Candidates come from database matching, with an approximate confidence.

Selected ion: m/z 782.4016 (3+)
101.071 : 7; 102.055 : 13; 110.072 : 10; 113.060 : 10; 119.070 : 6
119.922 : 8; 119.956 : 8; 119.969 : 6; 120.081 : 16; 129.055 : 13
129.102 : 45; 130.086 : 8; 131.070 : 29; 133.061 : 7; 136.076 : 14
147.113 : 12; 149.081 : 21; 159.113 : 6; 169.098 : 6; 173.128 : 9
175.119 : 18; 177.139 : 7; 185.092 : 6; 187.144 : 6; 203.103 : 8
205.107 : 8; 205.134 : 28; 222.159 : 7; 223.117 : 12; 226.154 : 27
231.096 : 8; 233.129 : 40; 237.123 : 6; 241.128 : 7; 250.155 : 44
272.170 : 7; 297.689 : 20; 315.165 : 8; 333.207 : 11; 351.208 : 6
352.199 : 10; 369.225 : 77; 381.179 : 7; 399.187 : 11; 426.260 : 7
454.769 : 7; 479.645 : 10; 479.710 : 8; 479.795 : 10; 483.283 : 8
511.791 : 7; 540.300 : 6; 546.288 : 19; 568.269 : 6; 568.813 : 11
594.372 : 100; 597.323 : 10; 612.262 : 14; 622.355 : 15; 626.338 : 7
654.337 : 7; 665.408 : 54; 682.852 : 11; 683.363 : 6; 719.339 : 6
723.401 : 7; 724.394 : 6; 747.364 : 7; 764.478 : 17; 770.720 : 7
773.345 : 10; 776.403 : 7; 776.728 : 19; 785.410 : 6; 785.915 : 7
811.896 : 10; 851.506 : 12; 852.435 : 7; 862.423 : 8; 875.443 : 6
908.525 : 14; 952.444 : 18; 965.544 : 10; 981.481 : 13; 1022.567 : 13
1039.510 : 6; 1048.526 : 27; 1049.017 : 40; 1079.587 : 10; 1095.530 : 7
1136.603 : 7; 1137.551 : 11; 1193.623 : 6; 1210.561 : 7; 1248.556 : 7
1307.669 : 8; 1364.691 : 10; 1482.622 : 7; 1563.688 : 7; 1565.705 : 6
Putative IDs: no reliable match
Precursor neutral mass: 2344.183 Da

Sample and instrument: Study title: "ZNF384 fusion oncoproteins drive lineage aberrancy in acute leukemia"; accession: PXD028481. Taxonomy: Homo sapiens. Experimental condition: extract: RIME chromatin immunoprecipitation. The proteins had been digested by trypsin. Fragment spectra were generated by HCD and measured on Q Exactive.